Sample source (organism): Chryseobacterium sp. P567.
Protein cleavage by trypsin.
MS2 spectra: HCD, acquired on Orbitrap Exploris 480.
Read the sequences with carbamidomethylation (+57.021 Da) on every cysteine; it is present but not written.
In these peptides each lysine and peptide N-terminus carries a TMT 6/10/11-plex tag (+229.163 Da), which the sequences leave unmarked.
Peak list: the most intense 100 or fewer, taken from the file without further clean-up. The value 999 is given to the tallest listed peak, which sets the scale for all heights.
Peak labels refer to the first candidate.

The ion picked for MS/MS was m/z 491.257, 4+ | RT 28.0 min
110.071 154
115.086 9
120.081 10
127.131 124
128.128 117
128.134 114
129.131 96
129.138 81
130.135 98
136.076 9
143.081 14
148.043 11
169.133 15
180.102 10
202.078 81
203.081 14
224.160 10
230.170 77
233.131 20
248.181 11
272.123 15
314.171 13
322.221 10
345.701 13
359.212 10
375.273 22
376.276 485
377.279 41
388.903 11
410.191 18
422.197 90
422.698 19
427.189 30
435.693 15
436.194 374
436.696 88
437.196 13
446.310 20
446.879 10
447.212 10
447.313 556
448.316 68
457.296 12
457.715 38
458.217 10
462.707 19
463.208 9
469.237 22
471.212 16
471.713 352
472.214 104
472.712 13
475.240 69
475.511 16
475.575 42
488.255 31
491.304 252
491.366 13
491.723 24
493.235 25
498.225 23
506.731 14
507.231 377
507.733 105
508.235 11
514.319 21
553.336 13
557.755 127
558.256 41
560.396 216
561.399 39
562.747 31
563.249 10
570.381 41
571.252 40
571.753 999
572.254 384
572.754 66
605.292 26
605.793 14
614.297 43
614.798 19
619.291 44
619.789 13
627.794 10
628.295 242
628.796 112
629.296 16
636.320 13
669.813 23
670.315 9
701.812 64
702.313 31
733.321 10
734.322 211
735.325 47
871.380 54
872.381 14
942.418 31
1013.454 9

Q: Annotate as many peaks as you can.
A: y1 (376.276), y2 (447.313), y2++ (224.160), y3 (560.396), b1 (359.212), b2 (488.255), b3 (619.291), b4 (734.322), b5 (871.380), b5++ (436.194), b6 (942.418), b6++ (471.713), b7 (1013.454), b7++ (507.231), b8++ (571.753), b9++ (628.295), b10++ (701.812), b5-H2O++ (427.189), b6-H2O++ (462.707), b7-H2O++ (498.225), b8-H2O++ (562.747), internal AA-CO (115.086), internal AA (143.081), internal AAE (272.123), internal AEL (314.171), imm(H) (110.071), intact tag (230.170), tag reporter (127.131), tag reporter (128.128), tag reporter (128.134), tag reporter (129.131), tag reporter (129.138), tag reporter (130.135), y1 iso1 (377.279), b5++ iso1 (436.696), b5++ iso2 (437.196), y2 iso1 (448.316), b6-H2O++ iso1 (463.208), b6++ iso1 (472.214), b6++ iso2 (472.712), b7++ iso1 (507.733), b7++ iso2 (508.235), y3 iso1 (561.399), b8-H2O++ iso1 (563.249), b8++ iso1 (572.254), b8++ iso2 (572.754), b9++ iso1 (628.796), b9++ iso2 (629.296), b10++ iso1 (702.313), b4 iso1 (735.325), b5 iso1 (872.381)

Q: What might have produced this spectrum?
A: EEMDHAAELM[Oxidation]IAK (0.99)

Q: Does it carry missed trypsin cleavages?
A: Missed cleavages: none.